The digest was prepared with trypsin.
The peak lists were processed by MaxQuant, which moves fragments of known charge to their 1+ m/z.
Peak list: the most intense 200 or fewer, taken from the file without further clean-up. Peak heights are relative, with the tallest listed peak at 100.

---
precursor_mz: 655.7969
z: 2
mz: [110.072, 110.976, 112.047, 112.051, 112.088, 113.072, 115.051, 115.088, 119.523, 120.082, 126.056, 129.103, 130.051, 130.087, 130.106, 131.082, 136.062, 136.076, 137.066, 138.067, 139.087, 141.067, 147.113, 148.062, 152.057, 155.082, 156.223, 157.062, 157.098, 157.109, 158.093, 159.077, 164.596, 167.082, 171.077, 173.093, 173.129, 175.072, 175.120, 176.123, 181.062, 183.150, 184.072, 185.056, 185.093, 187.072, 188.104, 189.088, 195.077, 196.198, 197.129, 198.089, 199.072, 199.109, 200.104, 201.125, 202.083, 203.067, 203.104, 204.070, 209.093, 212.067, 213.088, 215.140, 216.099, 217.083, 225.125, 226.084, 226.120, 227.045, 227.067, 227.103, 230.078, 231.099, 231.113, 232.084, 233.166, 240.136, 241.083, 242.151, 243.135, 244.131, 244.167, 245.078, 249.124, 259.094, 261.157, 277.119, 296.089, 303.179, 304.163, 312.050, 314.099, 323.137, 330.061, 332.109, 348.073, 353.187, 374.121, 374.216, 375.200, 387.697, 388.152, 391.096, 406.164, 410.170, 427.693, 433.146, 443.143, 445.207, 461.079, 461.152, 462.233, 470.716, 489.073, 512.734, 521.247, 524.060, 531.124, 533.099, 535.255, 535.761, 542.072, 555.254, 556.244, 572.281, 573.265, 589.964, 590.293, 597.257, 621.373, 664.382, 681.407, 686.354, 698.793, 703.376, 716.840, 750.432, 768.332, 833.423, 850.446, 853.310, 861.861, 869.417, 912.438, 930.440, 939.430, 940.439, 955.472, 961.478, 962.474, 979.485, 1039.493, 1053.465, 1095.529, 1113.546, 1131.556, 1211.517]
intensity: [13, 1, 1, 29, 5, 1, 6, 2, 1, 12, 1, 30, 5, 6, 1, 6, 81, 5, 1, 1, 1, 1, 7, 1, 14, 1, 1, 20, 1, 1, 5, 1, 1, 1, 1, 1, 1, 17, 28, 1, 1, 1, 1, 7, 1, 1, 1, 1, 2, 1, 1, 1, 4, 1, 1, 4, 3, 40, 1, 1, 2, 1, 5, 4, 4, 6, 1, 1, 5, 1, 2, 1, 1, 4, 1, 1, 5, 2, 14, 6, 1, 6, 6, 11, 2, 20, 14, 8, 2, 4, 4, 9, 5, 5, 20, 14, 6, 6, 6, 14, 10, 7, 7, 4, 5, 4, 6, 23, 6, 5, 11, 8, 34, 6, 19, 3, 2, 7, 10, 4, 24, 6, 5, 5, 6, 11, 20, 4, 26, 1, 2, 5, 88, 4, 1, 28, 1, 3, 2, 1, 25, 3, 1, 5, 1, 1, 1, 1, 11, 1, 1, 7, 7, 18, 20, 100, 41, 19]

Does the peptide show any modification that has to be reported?
No modifications to list.

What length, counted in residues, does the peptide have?
It has 11 residues.

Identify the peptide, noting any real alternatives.
#1 SDEEFIQSNNK (0.99)

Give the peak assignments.
120.08 = Imm-F, 129.10 = y1-H2O, 130.09 = y1-NH3, 130.11 = y1-H2O isotope, 147.11 = y1, 175.07 = a2, 185.06 = b2-H2O, 203.07 = b2, 204.07 = b2 isotope, 244.13 = y2-NH3, 261.16 = y2, 314.10 = b3-H2O, 332.11 = b3, 374.12 = int(DEE), 375.20 = y3, 388.15 = int(EEF-H2O), 406.16 = int(EEF), 443.14 = b4-H2O, 445.21 = y4-NH3, 461.15 = b4, 462.23 = y4, 572.28 = y5-H2O, 573.27 = y5-NH3, 590.29 = y5, 686.35 = y6-NH3, 703.38 = y6, 833.42 = y7-NH3, 850.45 = y7, 961.48 = y8-H2O, 979.49 = y8

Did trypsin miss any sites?
Zero missed sites.

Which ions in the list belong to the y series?
y1, y2, y3, y4, y5, y6, y7 and y8.